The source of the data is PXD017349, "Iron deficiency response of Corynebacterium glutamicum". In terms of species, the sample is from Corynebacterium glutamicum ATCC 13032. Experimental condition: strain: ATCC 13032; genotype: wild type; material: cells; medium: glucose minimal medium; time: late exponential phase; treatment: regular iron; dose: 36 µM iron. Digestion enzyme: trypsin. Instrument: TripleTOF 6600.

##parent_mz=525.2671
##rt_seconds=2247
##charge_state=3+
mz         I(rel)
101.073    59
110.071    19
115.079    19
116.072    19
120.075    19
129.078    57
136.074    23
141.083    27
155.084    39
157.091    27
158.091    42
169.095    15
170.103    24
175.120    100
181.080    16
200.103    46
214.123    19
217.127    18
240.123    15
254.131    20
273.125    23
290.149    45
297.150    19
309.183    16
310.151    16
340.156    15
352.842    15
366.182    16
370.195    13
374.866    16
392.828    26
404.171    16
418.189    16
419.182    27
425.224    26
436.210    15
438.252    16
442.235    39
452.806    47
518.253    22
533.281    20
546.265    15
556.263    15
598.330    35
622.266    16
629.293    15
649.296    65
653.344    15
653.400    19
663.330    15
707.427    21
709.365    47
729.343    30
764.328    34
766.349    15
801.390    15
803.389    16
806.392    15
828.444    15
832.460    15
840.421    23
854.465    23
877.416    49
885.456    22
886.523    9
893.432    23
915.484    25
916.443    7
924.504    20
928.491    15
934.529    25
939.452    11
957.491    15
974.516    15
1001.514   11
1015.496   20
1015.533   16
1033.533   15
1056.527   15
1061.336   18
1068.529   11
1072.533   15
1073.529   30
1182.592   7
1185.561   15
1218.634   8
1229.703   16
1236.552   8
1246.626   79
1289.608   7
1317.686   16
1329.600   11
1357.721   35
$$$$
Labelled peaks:
| m/z | ion |
|---|---|
| 175.120 | y1 |
| 290.149 | y2 |
| 419.182 | y3 |
| 518.253 | y4 |
| 649.296 | y5 |
| 764.328 | y6 |
| 877.416 | y7 |
| 1246.626 | y11 |
| 200.103 | b3 |
| 1056.527 | b11 |
| 158.091 | y1-NH3 |
| 1015.496 | y8-H2O |
| 1072.533 | y9-H2O |
| 310.151 | b4-H2O |
| 101.073 | a2 |
Peptide: AGAQGVGRLDMVEDR, probability 0.90
Modifications: none; Theoretical neutral mass: 1572.7678 Da; Precursor mass error: +7.4 ppm; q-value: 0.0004; Protein match: Argininosuccinate synthase (argG, O85176); Residues: 247-261; Species: Corynebacterium glutamicum; Observed mass: 1572.779 Da